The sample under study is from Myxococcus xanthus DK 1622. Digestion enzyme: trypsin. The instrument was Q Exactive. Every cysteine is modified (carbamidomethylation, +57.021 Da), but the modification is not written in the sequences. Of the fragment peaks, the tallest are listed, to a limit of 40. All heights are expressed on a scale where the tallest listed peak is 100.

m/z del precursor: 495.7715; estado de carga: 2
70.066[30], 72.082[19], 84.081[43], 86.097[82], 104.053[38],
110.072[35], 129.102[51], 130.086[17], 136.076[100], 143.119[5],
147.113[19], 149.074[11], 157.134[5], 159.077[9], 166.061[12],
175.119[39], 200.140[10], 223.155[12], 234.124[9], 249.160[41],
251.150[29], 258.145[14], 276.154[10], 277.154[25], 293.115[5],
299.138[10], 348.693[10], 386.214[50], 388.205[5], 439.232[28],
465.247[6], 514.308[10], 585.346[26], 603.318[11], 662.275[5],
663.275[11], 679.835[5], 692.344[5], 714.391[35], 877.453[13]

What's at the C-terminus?
The residue is arginine (R).

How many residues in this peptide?
It has 9 residues.

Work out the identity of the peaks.
175.119,y1
386.214,y4
514.308,y5
585.346,y6
714.391,y7
877.453,y8
439.232,y8^2
277.154,b2
348.693,y7-18^2
249.160,a2
200.140,int(AK)
293.115,int(YE)
70.066,imm. P
84.081,imm. K-17
86.097,imm. L/I
136.076,imm. Y

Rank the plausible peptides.
1. IYEAKPGGR | 0.99

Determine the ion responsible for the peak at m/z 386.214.
The ion y4 accounts for m/z 386.214: the last 4 residues (PGGR), charge 1+.